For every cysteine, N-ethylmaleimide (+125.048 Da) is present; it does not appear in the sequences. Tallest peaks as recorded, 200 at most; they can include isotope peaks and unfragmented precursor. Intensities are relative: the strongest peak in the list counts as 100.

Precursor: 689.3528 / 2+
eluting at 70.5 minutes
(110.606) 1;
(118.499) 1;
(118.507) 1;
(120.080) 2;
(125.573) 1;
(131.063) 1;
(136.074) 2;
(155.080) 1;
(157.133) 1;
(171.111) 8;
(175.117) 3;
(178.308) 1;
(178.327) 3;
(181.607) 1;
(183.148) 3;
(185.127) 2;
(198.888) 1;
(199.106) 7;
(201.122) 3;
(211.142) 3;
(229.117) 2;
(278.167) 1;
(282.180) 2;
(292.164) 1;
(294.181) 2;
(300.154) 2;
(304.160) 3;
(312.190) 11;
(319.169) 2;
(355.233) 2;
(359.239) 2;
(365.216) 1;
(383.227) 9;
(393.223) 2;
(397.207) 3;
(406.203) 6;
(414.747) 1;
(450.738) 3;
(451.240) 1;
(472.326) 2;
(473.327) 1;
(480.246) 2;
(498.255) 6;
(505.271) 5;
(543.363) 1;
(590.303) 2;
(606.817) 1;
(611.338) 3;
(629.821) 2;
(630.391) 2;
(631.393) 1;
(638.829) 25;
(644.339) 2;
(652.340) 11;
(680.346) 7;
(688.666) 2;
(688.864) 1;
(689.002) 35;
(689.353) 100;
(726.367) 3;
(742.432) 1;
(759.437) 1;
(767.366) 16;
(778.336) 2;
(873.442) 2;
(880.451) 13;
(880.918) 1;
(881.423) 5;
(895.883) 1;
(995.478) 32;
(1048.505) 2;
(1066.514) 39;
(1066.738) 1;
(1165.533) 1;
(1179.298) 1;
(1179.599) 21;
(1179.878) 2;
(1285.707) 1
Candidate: TPLADLDFVSGSR
Estimated confidence: confident
Elemental formula: C60H96N16O21
Monoisotopic mass: 1376.6936 Da
Error: -1.8 ppm
Intensity explained: 80%
Cleavages seen: 11 of 12
Precursor neutral mass: 1376.691 Da
Order taken from the database: G11-S12
Interpreted peaks:
  689.353 precursor++
  1066.514 y10+
  995.478 y9+
  638.829 y12++
  1179.599 y11+
  767.366 y7+
  880.451 y8+
  312.190 b3+
  652.340 y6+
  383.227 b4+
  171.111 a2+
  199.106 b2+
  680.346 precursor-H2O++
  406.203 y4+
  498.255 b5+
  505.271 y5+
  726.367 b7+
  397.207 internal PLAD
  611.338 b6+
  183.148 internal PL-CO
  175.117 y1+
  201.122 internal DL-CO
  211.142 internal PL
  282.180 internal PLA
  590.303 y11++
  229.117 internal DL
  300.154 internal LAD
  294.181 b3-H2O+
  319.169 y3+
  185.127 internal LA
  480.246 b5-H2O+
  1048.505 y10-H2O+
  629.821 y12-H2O++
  355.233 a4+
  120.080 immonium F
  365.216 b4-H2O+
  157.133 internal LA-CO

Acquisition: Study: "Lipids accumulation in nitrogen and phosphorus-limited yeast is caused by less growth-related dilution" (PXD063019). Organisms in this study: Yarrowia lipolytica and Rhodotorula toruloides. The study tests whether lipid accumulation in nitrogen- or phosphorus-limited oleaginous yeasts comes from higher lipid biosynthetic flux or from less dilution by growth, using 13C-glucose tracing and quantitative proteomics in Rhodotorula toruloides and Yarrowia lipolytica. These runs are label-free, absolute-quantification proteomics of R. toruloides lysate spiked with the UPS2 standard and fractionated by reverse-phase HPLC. Experimental condition: strain: IFO0880; material: cells; method: label-free data-dependent acquisition, Orbitrap Fusion Lumos. Digestion protease: trypsin. Tandem mass spectra were obtained by HCD.